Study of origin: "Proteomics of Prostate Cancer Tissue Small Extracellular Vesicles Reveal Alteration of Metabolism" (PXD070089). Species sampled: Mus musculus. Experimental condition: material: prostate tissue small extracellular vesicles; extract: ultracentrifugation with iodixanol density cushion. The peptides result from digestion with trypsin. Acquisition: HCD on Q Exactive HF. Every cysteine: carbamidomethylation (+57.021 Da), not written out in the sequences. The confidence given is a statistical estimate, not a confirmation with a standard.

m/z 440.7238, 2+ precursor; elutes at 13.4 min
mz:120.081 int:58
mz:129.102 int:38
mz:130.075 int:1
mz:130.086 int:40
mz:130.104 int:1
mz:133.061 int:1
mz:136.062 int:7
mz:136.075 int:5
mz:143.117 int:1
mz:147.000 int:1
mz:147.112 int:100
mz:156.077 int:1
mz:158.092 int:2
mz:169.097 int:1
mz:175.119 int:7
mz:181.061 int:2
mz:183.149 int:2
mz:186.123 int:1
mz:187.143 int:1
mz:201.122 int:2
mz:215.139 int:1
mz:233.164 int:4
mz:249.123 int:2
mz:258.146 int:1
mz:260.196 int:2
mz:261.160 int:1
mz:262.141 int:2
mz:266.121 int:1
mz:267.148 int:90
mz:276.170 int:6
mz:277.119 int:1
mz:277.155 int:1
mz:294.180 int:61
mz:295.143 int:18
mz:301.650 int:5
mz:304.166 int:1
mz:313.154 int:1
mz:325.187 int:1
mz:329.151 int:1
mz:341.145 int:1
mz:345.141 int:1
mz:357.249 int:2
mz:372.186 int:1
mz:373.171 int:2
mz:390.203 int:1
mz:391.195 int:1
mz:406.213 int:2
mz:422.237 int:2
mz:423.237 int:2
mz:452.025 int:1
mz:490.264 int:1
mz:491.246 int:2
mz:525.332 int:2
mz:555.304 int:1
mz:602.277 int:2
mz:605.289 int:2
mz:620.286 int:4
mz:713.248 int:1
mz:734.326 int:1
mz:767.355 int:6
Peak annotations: 147.112 is y1, 262.141 is y2, 620.286 is y5, 767.355 is y6, 261.160 is b2, 390.203 is b3, 491.246 is b4, 734.326 is b6, 129.102 is y1-H2O, 130.086 is y1-NH3, 373.171 is y3-NH3, 372.186 is b3-H2O, 602.277 is b5-NH3, 233.164 is a2, 249.123 is internal FE-CO, 277.119 is internal FE, 345.141 is internal TQD, 120.081 is immonium F, 130.104 is y1-H2O isotope
Proposed peptide: IFETQDK (high, 98%)
Mods: none
Chemical formula: C39H61N9O14
Monoisotopic mass: 879.4338 Da
Mass error: -0.9 ppm
Matched intensity: 52%
Backbone bonds with an ion: 6 of 6
From protein: Hypoxia up-regulated protein 1 (Hyou1, Q9JKR6)
Residues: 747-753
Protein's organism: Mus musculus
Observed mass: 879.433 Da
Specificity: one end was not made by the enzyme
Order not shown by the fragments: none